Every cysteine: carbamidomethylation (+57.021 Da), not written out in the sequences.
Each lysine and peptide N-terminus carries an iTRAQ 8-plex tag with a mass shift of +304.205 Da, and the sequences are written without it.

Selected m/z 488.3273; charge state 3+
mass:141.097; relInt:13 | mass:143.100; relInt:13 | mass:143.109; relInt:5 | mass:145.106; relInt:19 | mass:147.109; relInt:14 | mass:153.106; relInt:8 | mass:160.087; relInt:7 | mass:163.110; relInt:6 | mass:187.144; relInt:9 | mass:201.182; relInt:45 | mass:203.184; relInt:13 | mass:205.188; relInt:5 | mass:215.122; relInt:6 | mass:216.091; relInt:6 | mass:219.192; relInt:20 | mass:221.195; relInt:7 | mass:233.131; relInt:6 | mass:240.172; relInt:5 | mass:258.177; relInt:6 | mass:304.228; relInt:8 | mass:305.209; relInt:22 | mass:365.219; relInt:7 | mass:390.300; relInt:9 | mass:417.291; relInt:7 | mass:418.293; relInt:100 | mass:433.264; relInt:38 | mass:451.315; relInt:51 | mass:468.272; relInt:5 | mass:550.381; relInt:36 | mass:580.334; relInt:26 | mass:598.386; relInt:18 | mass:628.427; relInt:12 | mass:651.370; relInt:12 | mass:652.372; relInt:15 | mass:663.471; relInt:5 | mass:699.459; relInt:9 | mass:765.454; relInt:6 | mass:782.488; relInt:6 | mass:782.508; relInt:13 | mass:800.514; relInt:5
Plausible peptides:
* LPLATIVK [almost certain, 99%]
Mods: only the fixed ones | Mass error: -9.8 ppm | Bond coverage: 6 of 7 | From protein: Metastasis-associated protein MTA2 (Mta2, Q9R190) | Protein's organism: Mus musculus | Precursor neutral mass: 1461.960 Da | Residues whose order the peaks leave open: P2-L3
Peak annotations:
ion	m/z
b1	418.293
y1	451.315
y2	550.381
whole tag	305.209
b5-H2O	782.508
b3	628.427
a1	390.300
b4	699.459
b5	800.514
y3	663.471

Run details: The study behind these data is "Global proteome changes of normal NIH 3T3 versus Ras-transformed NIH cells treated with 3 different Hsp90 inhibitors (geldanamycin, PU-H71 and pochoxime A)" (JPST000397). The sample was prepared from Mus musculus. Experimental condition: material: cultured fibroblast cells; time: 24 h treatment; medium: DMEM with 10% fetal bovine serum; mixed in run: normal NIH-3T3 and Ras-transformed NIH-3T3 cells treated with vehicle (DMSO), geldanamycin, PU-H71 or pochoxime A. Cleaved with trypsin. The peptides were measured on TripleTOF 5600.